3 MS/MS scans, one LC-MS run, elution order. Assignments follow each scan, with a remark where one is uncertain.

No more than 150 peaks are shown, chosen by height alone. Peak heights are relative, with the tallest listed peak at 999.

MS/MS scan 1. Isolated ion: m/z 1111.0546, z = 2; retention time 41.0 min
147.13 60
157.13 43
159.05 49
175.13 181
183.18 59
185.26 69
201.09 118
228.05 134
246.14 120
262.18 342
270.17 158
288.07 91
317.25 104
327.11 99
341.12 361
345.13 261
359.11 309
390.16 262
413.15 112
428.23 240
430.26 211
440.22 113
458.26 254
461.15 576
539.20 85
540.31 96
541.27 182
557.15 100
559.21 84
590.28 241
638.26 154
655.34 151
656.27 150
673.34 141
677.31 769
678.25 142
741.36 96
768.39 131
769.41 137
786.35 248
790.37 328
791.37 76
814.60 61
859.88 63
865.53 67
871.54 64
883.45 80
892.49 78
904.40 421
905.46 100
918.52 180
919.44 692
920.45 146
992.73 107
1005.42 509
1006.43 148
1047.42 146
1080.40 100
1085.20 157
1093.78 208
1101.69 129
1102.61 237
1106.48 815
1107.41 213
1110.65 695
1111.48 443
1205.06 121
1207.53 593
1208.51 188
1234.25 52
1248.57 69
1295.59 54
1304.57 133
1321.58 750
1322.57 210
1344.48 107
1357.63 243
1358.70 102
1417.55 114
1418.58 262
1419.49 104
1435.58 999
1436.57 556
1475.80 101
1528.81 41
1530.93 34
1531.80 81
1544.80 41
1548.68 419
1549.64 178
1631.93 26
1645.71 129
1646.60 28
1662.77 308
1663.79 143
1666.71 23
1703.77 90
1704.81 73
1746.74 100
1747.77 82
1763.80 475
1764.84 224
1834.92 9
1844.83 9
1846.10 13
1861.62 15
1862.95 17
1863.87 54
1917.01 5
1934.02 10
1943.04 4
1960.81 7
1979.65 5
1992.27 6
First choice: unknown

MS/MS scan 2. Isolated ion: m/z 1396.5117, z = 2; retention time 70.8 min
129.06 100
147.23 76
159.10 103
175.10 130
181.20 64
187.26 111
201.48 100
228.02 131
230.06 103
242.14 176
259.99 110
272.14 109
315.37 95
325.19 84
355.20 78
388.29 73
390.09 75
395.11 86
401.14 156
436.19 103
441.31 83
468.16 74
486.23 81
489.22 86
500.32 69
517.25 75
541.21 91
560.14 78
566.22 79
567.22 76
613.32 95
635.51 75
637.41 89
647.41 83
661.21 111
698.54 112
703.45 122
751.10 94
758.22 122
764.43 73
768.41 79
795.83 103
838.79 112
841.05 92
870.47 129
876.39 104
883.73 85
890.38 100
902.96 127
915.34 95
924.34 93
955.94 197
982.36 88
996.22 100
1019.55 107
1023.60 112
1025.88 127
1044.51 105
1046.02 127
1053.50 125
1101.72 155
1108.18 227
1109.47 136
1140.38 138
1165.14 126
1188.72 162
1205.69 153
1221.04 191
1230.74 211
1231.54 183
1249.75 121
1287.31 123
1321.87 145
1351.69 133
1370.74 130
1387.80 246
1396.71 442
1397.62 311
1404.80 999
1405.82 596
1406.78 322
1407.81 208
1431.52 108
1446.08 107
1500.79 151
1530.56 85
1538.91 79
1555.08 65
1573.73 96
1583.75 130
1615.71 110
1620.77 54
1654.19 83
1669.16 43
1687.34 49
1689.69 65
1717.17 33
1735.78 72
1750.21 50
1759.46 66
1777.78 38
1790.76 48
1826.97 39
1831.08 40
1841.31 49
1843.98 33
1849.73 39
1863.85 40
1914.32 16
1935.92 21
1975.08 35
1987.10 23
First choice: not identified

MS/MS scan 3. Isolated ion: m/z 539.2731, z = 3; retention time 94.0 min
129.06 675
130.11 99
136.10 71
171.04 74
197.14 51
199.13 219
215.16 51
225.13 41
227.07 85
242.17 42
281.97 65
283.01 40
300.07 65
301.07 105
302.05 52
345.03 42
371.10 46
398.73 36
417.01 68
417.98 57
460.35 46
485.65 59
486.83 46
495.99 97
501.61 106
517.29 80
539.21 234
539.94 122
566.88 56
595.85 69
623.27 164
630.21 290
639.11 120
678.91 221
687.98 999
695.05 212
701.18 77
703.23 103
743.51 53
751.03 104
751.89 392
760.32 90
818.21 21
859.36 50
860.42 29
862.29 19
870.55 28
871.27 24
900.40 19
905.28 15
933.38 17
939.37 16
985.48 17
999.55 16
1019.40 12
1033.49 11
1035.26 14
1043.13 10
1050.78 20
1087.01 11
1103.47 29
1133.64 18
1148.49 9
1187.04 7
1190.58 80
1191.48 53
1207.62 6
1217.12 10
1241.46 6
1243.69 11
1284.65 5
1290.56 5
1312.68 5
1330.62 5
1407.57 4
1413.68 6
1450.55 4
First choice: no peptide assigned

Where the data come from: The enzyme used for digestion was trypsin. Acquired on Orbitrap Fusion with HCD. Expect fragment mass errors of up to 0.5 m/z.